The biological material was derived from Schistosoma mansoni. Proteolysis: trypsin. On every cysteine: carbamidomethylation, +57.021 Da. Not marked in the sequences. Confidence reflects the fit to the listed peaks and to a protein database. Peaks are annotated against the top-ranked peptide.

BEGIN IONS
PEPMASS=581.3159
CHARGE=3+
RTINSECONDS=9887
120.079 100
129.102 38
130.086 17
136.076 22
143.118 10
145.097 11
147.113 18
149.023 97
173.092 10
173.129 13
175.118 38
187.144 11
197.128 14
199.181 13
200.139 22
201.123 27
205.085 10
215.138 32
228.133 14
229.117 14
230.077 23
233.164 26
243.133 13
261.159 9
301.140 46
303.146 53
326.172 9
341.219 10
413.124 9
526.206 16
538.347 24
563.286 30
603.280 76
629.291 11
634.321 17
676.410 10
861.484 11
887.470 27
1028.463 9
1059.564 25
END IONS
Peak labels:
ion	m/z
F immonium	120.079
y1	175.118
b2	230.077
y4-17^2	261.159
int. INI	341.219
y4	538.347
y7	887.470
y9	1059.564
Candidate sequences:
1. DNINILTASFDHLIR	highly likely
Chemical formula: C77H124N22O24
Calculated mass: 1740.9159 Da
Backbone bonds with an ion: 5 of 14
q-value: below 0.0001
Protein match: WD40 repeat-containing protein SMU1 (G4VDI6)
Protein positions: 318-332
Neutral mass: 1740.926 Da
Order not fixed by the main ion series: D1-N2, I3-L6, T7-A8, S9-D11, H12-I14